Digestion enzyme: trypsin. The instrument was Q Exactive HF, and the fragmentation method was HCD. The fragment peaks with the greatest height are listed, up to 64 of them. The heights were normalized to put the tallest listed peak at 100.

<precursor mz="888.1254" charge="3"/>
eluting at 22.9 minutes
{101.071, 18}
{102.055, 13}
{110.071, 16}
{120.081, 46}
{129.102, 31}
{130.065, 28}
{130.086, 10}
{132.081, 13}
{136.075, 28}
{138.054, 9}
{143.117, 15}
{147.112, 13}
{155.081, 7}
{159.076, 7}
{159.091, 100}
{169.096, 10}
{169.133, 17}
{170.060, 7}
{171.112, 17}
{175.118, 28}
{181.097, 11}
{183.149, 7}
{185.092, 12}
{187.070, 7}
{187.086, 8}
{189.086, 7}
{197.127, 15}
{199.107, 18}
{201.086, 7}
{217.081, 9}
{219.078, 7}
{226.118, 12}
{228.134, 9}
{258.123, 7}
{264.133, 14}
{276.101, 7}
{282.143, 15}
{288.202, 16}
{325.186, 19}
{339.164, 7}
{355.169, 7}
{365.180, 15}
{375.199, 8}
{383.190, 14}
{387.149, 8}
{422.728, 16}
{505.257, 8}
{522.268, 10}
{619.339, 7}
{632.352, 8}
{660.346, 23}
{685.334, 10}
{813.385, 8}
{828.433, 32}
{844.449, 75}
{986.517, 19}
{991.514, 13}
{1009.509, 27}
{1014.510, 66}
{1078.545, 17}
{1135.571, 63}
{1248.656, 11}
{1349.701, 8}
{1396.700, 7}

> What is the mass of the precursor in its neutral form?
It is 2661.354 Da, since (m/z − 1.00728) × 3 gives that value.

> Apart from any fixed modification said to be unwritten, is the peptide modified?
None to report.

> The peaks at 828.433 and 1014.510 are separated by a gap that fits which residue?
The difference is 186.077, which corresponds to tryptophan (W), residue mass 186.079.

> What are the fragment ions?
175.118: y1
288.202: y2
619.339: y5
844.449: y7
422.728: y7++
991.514: y8
1078.545: y9
1135.571: y10
1248.656: y11
1349.701: y12
660.346: b5
828.433: b7
1014.510: b8
1396.700: b12-H2O
102.055: a1
632.352: a5
986.517: a8
143.117: int(IG-CO)
169.096: int(PA)
171.112: int(IG)
181.097: int(PT-H2O)
199.107: int(PT)
226.118: int(PQ)
228.134: int(NL)
258.123: int(AW)
325.186: int(NLP)
375.199: int(FNL)
101.071: imm(Q)
120.081: imm(F)
159.091: imm(W)

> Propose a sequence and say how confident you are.
1. ERFNLPAWPTTTIGSFPQTTEIR 99%

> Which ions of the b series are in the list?
b5, b7 and b8.

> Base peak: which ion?
The m/z 159.091 peak is imm(W), meaning the immonium ion of tryptophan.

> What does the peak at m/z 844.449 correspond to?
The ion y7 accounts for m/z 844.449: the last 7 residues (PQTTEIR), charge 1+.